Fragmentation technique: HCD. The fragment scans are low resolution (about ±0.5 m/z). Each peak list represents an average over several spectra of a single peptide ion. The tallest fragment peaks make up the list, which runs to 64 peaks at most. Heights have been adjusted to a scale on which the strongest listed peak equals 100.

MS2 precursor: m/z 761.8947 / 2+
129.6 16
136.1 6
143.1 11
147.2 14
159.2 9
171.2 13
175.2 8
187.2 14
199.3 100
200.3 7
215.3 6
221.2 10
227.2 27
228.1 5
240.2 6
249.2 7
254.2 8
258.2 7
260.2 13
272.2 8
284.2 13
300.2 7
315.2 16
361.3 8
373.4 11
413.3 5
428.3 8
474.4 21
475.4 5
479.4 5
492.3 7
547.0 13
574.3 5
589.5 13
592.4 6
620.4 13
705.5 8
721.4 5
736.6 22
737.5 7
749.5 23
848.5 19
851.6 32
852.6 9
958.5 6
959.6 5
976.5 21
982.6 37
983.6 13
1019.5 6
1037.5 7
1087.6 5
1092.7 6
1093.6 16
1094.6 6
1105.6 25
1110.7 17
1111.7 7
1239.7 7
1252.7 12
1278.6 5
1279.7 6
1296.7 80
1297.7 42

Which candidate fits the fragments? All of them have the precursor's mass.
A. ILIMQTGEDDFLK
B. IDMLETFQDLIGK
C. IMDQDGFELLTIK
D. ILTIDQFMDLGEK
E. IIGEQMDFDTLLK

E; IIGEQMDFDTLLK. Matched b and y ion counts: 6 for A, 3 for B, 6 for C, 4 for D and 16 for E.

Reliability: firm, 99%
Peak annotations: a2 (199.3), y11 (1296.7), y11 isotope (1297.7), y8 (982.6), y7 (851.6), b2 (227.2), y6 (736.6), y4 (474.4), y9 (1110.7), y9-NH3 (1093.6), y1 (147.2), b3 (284.2), y9-H2O++ (547.0), y8 isotope (983.6), y2 (260.2), y5 (589.5), y10++ (620.4), y3 (373.4), y7 isotope (852.6), y12++ (705.5), y6 isotope (737.5), y10 (1239.7), y9 isotope (1111.7), y11-NH3 (1279.7), y9-H2O (1092.7), y9-NH3 isotope (1094.6), y11-H2O (1278.6), b4 (413.3), y4 isotope (475.4)